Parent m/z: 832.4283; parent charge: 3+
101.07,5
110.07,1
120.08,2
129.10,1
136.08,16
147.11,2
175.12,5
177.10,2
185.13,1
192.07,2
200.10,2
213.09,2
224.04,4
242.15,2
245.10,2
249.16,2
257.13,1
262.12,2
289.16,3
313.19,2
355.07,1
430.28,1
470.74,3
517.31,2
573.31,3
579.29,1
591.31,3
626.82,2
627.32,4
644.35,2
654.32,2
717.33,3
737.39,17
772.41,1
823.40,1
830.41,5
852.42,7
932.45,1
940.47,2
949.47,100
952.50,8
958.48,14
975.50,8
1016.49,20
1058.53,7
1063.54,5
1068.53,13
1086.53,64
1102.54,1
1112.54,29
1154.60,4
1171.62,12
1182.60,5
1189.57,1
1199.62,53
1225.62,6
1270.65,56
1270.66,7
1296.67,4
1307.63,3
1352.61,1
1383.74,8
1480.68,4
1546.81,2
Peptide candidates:
1. EALHHEIQQLALYPDGYSAALR (confidence 0.50)
2. EAIHHEIQQLALYPDGYSAALR (confidence 0.50)
Peak identities for the leading candidate:
ion	m/z
imm Q	101.07
imm H	110.07
imm Y	136.08
y1	175.12
internal AL	185.13
internal PD	213.09
internal IQ	242.15
internal QQ	257.13
internal QLA	313.19
y4	430.28
b8-H2O²⁺	470.74
y5	517.31
b10-H2O²⁺	591.31
b11-H2O²⁺	626.82
b11-NH3²⁺	627.32
b6	717.33
y7	737.39
b7	830.41
y8	852.42
y9-NH3	932.45
b8-H2O	940.47
y9	949.47
b8	958.48
a9	1058.53
b9-H2O	1068.53
b9	1086.53
y10	1112.54
a10	1171.62
b10-NH3	1182.60
b10	1199.62
y11	1225.62
b11	1270.65
y12	1296.67
b12	1383.74
b13	1546.81

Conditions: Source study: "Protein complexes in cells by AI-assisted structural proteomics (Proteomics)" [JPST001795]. Biological source: Bacillus subtilis subsp. subtilis str. 168. Experimental condition: strain: 168. Digestion enzyme: trypsin. Acquisition was done on Q Exactive.